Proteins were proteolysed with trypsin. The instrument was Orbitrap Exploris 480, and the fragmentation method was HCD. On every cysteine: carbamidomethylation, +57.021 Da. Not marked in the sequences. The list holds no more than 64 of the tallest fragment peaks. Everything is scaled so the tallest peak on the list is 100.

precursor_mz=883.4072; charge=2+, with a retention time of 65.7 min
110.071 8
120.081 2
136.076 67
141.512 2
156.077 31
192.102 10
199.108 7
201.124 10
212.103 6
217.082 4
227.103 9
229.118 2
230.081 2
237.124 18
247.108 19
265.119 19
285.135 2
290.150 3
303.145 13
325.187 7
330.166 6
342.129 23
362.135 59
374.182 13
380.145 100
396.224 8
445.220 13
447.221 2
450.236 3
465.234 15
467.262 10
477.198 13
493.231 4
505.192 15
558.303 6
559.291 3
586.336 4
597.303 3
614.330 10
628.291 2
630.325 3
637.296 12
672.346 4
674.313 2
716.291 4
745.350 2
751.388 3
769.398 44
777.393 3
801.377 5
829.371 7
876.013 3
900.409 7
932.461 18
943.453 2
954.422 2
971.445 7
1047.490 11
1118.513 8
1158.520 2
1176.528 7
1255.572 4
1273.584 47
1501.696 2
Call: YTDLPEDYPNLAAFH
Assignment confidence: 99%
Mods: none | Calculated monoisotopic mass: 1764.7995 Da | Mass error: +0.2 ppm | Bond coverage: 13 of 14 | Termini: one end was not made by the enzyme | Stretches of unproven order: Y1-T2
Peak annotations: 110.071: H immonium; 120.081: F immonium; 136.076: Y immonium; 156.077: y1+; 199.108: internal-PE-CO; 201.124: internal-DL-CO; 212.103: internal-PN; 217.082: internal-TD; 227.103: internal-PE; 229.118: internal-DL; 237.124: a2+; 247.108: b2-H2O+; 265.119: b2+; 285.135: y2-H2O+; 290.150: internal-AAF; 303.145: y2+; 325.187: internal-PNL; 330.166: internal-TDL; 342.129: internal-PED; 362.135: b3-H2O+; 374.182: y3+; 380.145: b3+; 396.224: internal-PNLA; 445.220: y4+; 465.234: a4+; 467.262: internal-PNLAA; 493.231: b4+; 505.192: internal-PEDY; 558.303: y5+; 614.330: internal-PNLAAF; 628.291: y11-H2O++; 637.296: y11++; 672.346: y6+; 716.291: internal-PEDYPN; 769.398: y7+; 932.461: y8+; 1047.490: y9+; 1158.520: y10-H2O+; 1176.528: y10+; 1255.572: y11-H2O+; 1273.584: y11+; 1501.696: y13+